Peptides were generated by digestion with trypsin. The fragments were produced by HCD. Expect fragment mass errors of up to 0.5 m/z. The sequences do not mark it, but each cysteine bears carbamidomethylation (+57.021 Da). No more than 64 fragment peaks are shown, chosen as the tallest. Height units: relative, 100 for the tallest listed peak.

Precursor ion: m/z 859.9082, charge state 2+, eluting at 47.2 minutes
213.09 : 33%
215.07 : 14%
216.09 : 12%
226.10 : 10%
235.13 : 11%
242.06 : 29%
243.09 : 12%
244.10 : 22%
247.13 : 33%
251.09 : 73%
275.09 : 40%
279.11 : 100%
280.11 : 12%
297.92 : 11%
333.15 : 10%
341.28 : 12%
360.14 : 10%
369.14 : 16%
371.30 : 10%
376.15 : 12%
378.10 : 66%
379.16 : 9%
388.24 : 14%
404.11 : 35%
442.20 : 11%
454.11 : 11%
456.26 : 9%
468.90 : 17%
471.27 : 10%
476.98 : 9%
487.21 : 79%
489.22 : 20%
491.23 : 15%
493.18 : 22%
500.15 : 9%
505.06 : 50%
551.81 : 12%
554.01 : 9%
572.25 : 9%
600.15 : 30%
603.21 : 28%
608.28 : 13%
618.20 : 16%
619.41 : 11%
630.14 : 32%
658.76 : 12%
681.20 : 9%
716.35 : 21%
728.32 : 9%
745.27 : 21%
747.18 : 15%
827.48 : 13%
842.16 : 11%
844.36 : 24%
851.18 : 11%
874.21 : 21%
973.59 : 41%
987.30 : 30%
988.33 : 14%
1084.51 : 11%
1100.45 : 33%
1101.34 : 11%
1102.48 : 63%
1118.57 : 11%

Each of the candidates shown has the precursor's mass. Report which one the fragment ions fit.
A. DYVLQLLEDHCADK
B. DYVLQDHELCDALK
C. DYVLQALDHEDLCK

Candidate A: DYVLQLLEDHCADK.

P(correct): 99%
Fragment assignments:
y3: 333.15
y4: 493.18
y5: 630.14
y6: 745.27
y7: 874.21
y8: 987.30
y9: 1100.45
b2: 279.11
b3: 378.10
b4: 491.23
y2-H2O: 244.10
b3-H2O: 360.14
b7-H2O: 827.48
a2: 251.09
b3+i: 379.16
y8+i: 988.33
y9+i: 1101.34